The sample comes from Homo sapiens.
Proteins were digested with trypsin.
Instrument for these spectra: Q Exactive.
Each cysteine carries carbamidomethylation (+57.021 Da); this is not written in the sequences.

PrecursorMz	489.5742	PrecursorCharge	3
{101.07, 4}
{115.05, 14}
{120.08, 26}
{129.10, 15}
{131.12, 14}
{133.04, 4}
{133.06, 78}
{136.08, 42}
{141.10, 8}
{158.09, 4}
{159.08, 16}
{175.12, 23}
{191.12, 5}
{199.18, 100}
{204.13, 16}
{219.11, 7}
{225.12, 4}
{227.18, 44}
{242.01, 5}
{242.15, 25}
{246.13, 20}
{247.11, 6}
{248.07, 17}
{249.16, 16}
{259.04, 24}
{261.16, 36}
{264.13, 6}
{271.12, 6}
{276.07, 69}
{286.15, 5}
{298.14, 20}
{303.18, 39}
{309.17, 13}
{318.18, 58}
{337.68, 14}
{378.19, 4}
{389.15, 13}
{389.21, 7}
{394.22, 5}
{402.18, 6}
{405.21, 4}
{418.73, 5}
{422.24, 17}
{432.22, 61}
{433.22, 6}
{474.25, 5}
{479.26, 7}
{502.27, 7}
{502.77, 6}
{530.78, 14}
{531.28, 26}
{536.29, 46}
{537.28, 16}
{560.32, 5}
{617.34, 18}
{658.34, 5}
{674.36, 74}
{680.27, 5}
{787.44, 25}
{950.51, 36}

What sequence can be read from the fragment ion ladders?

Taking the precursor at m/z 489.5742 with its charge of 3+, we get a neutral mass of 1465.701 Da.

We read the y series from the C-terminus, starting from water plus a proton (19.018):
y1 175.12: +156.10 = R
y2 303.18: +128.06 = Q
y3 432.22: +129.04 = E
y 674.36: +242.14 = a gap, perhaps E + L/I, or K + N
y 787.44: +113.08 = L/I
y 950.51: +163.07 = Y
What is left from the last y ion to MH+: 516.20 = a gap, left open

The b ions, taken from the N-terminus, build up from a proton (1.007):
b2 276.07: +275.06 = a gap, perhaps C(+57.02) + D
b3 389.15: +113.08 = L/I
b5 680.27: +291.12 = a gap, perhaps Q + Y

b 389.15 plus y 950.51 differs from the neutral mass plus two protons by 128.06 = Q

Reading, N- to C-terminus: [275.06]LQYL[242.14]EQR (unresolved stretches are given as masses). Read L as L or I.

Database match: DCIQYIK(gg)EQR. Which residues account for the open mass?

- DC(cam): calculated 275.058, observed 275.06
- K(gg): calculated 242.138, observed 242.14
Peptide mass: 1465.698 Da (calculated).

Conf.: 99%
What each peak is: {"101.07": "imm Q", "133.04": "imm C(cam)", "136.08": "imm Y", "158.09": "y1-NH3", "175.12": "y1", "248.07": "a2", "276.07": "b2", "286.15": "y2-NH3", "303.18": "y2", "337.68": "y4++", "389.15": "b3", "394.22": "y5++", "402.18": "int. CIQ", "405.21": "int. IQY", "432.22": "y3", "530.78": "y7-H2O++", "674.36": "y4", "680.27": "b5", "787.44": "y5", "950.51": "y6"}